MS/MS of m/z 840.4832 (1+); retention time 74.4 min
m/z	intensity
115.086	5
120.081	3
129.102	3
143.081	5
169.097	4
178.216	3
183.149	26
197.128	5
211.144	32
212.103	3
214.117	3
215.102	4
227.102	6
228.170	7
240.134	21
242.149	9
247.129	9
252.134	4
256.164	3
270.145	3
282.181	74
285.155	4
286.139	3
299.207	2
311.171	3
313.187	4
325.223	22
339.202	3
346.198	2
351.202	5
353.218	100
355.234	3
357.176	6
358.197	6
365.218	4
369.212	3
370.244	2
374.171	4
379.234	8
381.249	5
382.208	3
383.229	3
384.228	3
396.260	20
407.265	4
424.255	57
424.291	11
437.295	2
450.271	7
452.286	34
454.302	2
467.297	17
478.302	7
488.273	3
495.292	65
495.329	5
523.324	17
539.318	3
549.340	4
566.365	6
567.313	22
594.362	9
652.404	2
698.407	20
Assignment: AAPLAAVDL
Match probability: 99%
Other candidates: -
Molecular formula: C38H65N9O12 | Monoisotopic mass: 839.4753 Da | Precursor mass error: +0.8 ppm | Matched intensity: 69% | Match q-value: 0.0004 | Protein match: Atrial natriuretic peptide receptor 1 (NPR1, P16066) | Residues: 96-104 | Observed mass: 839.476 Da | Order taken from the database: D8-L9
Ions assigned: 115.086 a2; 143.081 b2; 240.134 b3; 242.149 internal AAV; 247.129 y2; 256.164 internal LAA; 282.181 internal APL; 286.139 internal AVD; 325.223 a4; 346.198 y3; 353.218 b4; 355.234 internal LAAV; 357.176 internal AAVD; 396.260 a5; 424.255 b5; 452.286 internal PLAAV; 467.297 a6; 488.273 y5; 495.292 b6; 566.365 a7; 567.313 internal PLAAVD; 594.362 b7; 698.407 y7

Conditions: Organism(s): Homo sapiens. HLA-I immunoprecipitation from isolated hepatocytes; peptides eluted with 0.15% TFA, 10 kDa filtered, C18/HLB desalted; nanoLC (50 cm C18, 2 h gradient) on Orbitrap Fusion Lumos, positive mode, DDA with HCD fragmentation. Protease: none. Spectra were acquired by HCD fragmentation; the instrument was Orbitrap Fusion Lumos.